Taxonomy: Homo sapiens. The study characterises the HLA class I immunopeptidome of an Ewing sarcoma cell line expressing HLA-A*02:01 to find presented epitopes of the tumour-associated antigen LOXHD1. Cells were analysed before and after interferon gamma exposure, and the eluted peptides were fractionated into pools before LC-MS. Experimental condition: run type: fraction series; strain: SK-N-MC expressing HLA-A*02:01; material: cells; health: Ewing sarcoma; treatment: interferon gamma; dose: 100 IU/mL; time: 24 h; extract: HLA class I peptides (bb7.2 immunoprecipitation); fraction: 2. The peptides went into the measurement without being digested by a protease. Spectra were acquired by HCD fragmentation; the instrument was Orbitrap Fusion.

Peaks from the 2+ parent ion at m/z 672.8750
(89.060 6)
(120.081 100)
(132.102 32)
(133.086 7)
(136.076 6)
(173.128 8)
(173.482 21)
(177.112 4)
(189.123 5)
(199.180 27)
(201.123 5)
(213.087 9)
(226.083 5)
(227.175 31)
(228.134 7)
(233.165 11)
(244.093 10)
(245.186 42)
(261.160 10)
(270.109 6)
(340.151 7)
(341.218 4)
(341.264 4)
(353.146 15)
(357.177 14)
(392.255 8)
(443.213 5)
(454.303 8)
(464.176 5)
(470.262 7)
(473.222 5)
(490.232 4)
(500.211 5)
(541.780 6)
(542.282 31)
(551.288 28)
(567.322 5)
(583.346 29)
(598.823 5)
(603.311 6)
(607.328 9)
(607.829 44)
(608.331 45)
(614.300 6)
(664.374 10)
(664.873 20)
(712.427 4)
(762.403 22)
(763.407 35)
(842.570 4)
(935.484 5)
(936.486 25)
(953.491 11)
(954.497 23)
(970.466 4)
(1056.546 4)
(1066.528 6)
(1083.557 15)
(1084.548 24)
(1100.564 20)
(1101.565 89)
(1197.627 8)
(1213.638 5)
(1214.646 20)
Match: LLLNEPDGTFLL
Match confidence: 0.99
Calculated mass: 1343.7337 Da; Error: +1.3 ppm; Explained intensity: 42%; Bond coverage: 6 of 11; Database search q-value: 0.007; Source protein: Signal transducer and activator of transcription 6 (STAT6, P42226); Taxon: Homo sapiens
Peak assignments: 120.081 (imm F), 132.102 (y1), 199.180 (a2), 213.087 (internal PD), 226.083 (internal NE-H2O), 227.175 (b2), 228.134 (internal LN), 233.165 (internal FL-CO), 244.093 (internal NE), 245.186 (y2), 261.160 (internal FL), 270.109 (internal PDG), 341.218 (internal LLN), 357.177 (internal LNE), 392.255 (y3), 454.303 (b4), 470.262 (internal LLNE), 583.346 (b5), 762.403 (y7), 935.484 (b9-H2O), 953.491 (b9), 1100.564 (b10), 1213.638 (b11)